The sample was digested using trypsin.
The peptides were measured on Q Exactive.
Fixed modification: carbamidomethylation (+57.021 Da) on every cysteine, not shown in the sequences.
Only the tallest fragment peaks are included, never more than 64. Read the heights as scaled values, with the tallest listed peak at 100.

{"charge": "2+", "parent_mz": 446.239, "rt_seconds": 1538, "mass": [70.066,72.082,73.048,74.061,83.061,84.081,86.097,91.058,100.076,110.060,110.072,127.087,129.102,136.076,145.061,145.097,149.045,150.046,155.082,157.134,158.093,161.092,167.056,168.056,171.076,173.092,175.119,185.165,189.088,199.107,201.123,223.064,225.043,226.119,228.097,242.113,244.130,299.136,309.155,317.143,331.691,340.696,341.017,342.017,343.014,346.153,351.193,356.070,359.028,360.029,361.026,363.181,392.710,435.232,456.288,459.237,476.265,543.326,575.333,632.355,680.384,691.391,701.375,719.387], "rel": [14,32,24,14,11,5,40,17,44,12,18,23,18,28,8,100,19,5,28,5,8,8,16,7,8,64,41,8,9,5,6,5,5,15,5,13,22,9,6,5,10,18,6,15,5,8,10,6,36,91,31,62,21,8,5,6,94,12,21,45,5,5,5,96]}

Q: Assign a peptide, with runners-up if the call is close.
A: ATSGVIGMR 0.99

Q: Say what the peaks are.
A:
145.10: a2
719.39: y7
476.27: y4
173.09: b2
363.18: y3
632.36: y6
175.12: y1
86.10: immonium L/I
72.08: immonium V
155.08: b2-18
244.13: int. SGV
575.33: y5
226.12: int. SGV-18
74.06: immonium T
242.11: b3-18
351.19: y7-18^2
299.14: b4-18
189.09: int. TS
171.08: int. TS-18
346.15: y3-17
145.06: int. SG
161.09: int. TS-28
158.09: y1-17
459.24: y4-17
317.14: b4
701.38: y7-18

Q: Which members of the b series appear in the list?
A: b2 and b4.

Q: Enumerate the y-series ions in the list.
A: y1, y3, y4, y5, y6 and y7.